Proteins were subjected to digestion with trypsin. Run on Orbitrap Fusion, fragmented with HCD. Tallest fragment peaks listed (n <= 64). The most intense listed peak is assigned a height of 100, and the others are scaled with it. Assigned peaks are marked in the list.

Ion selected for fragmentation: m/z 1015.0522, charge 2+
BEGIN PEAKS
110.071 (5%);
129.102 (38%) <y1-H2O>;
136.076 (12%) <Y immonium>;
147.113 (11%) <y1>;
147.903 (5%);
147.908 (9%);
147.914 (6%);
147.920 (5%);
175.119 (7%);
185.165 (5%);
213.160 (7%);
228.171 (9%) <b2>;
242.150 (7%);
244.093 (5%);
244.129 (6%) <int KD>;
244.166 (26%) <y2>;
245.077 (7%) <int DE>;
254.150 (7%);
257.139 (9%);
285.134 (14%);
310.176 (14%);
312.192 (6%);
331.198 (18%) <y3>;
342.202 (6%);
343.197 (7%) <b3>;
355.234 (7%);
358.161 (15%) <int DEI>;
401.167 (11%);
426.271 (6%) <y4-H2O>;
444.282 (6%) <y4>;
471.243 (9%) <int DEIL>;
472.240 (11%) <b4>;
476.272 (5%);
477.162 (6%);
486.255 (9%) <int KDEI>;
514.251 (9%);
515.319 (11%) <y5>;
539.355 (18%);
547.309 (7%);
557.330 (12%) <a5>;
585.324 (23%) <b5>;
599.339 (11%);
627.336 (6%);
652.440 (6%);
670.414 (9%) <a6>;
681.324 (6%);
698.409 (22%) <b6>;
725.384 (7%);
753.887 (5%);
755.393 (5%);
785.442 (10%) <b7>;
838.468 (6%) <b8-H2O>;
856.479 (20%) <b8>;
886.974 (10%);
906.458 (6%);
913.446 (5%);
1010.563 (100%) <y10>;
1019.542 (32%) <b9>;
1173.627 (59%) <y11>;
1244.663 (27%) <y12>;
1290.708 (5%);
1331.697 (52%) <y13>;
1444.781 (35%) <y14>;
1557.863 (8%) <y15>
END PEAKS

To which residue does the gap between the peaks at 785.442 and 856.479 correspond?
Gap: 71.037 | Match: alanine (A) | Residue mass: 71.037

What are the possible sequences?
VKDEILSAYPNANVALSPK
Conf.: confident, 99%
Runners-up: none close

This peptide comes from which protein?
Rdx family protein (SMUL_2374, A0AA86E0D9, Sulfurospirillum multivorans), residues 7 to 25.

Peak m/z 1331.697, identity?
What appears at m/z 1331.697 is y13, namely the last 13 residues (SAYPNANVALSPK), charge 1+.